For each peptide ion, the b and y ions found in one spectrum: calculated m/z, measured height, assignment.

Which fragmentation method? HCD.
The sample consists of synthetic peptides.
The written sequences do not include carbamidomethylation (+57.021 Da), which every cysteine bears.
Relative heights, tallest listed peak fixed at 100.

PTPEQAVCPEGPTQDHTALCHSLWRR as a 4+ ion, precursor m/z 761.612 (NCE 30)
[175.119,15] = y1+
[199.108,45] = b2+
[425.203,8] = b4+
[553.262,15] = b5+
[624.299,32] = b6+
[626.644,20] = y15+++
[645.652,35] = y16+++
[650.341,8] = y10++
[718.870,45] = y11++
[721.017,92] = y18+++
[723.367,27] = b7+
[774.360,45] = y19+++
[776.383,18] = y12++
[840.413,15] = y13++
[883.398,15] = b8+
[890.937,8] = y14++
[939.463,48] = y15++
[949.113,10] = y24+++
[967.974,67] = y16++
[1015.468,5] = b19++
[1032.495,18] = y17++
[1081.021,100] = y18++
[1161.037,30] = y19++
[1210.571,8] = y20++

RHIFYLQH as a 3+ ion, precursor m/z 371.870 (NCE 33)
[147.587,11] = b2++
[156.077,100] = y1+
[204.129,3] = b3++
[277.664,3] = b4++
[284.135,9] = y2+
[294.167,86] = b2+
[359.195,1] = b5++
[397.219,9] = y3+
[407.251,41] = b3+
[554.320,22] = b4+
[560.283,8] = y4+
[707.351,2] = y5+
[717.383,12] = b5+
[830.467,2] = b6+

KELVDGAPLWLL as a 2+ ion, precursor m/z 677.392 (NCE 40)
[132.102,14] = y1+
[245.186,54] = y2+
[258.145,13] = b2+
[371.229,13] = b3+
[405.721,5] = b8++
[431.265,2] = y3+
[470.297,14] = b4+
[555.303,3] = b10++
[585.324,19] = b5+
[641.402,3] = y5+
[642.346,9] = b6+
[713.383,100] = b7+
[810.436,14] = b8+
[923.520,90] = b9+
[1109.599,20] = b10+

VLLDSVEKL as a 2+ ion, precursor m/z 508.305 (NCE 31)
[132.102,4] = y1+
[213.160,59] = b2+
[260.197,35] = y2+
[389.239,18] = y3+
[488.308,4] = y4+
[575.340,26] = y5+
[690.367,49] = y6+
[803.451,100] = y7+
[916.535,27] = y8+

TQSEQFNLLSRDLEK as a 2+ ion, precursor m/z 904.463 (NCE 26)
[147.113,45] = y1+
[230.114,72] = b2+
[276.155,43] = y2+
[317.146,17] = b3+
[389.239,52] = y3+
[446.188,18] = b4+
[504.266,16] = y4+
[574.247,16] = b5+
[660.367,13] = y5+
[681.872,22] = y11++
[710.347,28] = b12++
[721.315,14] = b6+
[746.394,18] = y12++
[747.400,51] = y6+
[766.889,17] = b13++
[789.910,100] = y13++
[831.410,39] = b14++
[835.358,5] = b7+
[853.939,14] = y14++
[860.484,47] = y7+
[948.442,20] = b8+
[973.568,23] = y8+
[1061.526,5] = b9+
[1087.611,40] = y9+
[1234.679,43] = y10+
[1304.659,11] = b11+
[1362.738,27] = y11+
[1419.686,32] = b12+
[1491.780,4] = y12+
[1532.770,19] = b13+
[1578.812,24] = y13+
[1661.813,11] = b14+

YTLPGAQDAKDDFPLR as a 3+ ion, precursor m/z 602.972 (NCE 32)
[175.119,10] = y1+
[265.118,17] = b2+
[288.203,1] = y2+
[385.256,8] = y3+
[481.259,5] = y8++
[532.324,23] = y4+
[538.772,1] = y9++
[602.801,6] = y10++
[638.320,6] = y11++
[647.351,9] = y5+
[666.831,19] = y12++
[715.357,100] = y13++
[762.378,11] = y6+
[771.899,13] = y14++
[822.423,2] = y15++
[890.473,6] = y7+
[961.510,9] = y8+
[1076.537,8] = y9+
[1204.596,2] = y10+
[1275.633,1] = y11+
[1332.654,2] = y12+

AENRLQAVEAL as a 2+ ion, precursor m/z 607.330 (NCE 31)
[132.102,49] = y1+
[201.087,16] = b2+
[203.139,43] = y2+
[332.182,5] = y3+
[356.690,9] = b6++
[392.209,28] = b7++
[441.743,11] = b8++
[471.231,11] = b4+
[506.265,11] = b9++
[584.315,10] = b5+
[712.374,43] = b6+
[783.411,91] = b7+
[882.479,91] = b8+
[1011.522,100] = b9+
[1082.559,30] = b10+

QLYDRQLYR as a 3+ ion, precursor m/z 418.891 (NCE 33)
[175.119,16] = y1+
[338.182,14] = y2+
[368.217,34] = y5++
[425.730,42] = y6++
[451.266,10] = y3+
[507.262,100] = y7++
[540.777,1] = b8++
[563.804,18] = y8++
[579.325,9] = y4+
[676.341,7] = b5+

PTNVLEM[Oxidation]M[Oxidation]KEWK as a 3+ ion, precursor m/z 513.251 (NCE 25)
[147.113,17] = y1+
[199.108,25] = b2+
[333.192,42] = y2+
[412.219,17] = b4+
[442.704,8] = y6++
[563.767,25] = y8++
[603.281,33] = b10++
[613.301,25] = y9++
[670.323,100] = y10++
[720.847,100] = y11++

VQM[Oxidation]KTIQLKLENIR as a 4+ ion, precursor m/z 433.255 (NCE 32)
[175.119,17] = y1+
[228.134,10] = b2+
[288.203,5] = y2+
[322.690,2] = y5++
[375.170,2] = b3+
[386.737,15] = y6++
[402.246,21] = y3+
[423.231,1] = b7++
[443.279,8] = y7++
[452.617,4] = y11+++
[501.629,15] = y12+++
[503.265,2] = b4+
[507.309,11] = y8++
[519.301,2] = b13+++
[531.289,48] = y4+
[563.851,16] = y9++
[604.312,3] = b5+
[614.375,27] = y10++
[644.373,100] = y5+
[678.422,18] = y11++
[772.468,39] = y6+
[778.447,3] = b13++
[885.552,17] = y7+
[1013.610,5] = y8+

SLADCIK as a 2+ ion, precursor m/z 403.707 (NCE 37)
[147.113,50] = y1+
[201.123,38] = b2+
[260.197,42] = y2+
[420.228,57] = y3+
[535.254,30] = y4+
[606.292,100] = y5+
[719.376,4] = y6+

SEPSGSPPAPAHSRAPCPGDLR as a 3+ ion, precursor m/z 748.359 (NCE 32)
[175.119,5] = y1+
[217.082,7] = b2+
[288.203,66] = y2+
[557.304,3] = y5+
[633.312,2] = y11++
[717.357,14] = y13++
[752.875,5] = y14++
[801.402,35] = y15++
[814.388,4] = y7+
[849.928,100] = y16++
[885.425,4] = y8+
[893.444,14] = y17++
[921.955,30] = y18++
[965.471,30] = y19++
[1013.997,23] = y20++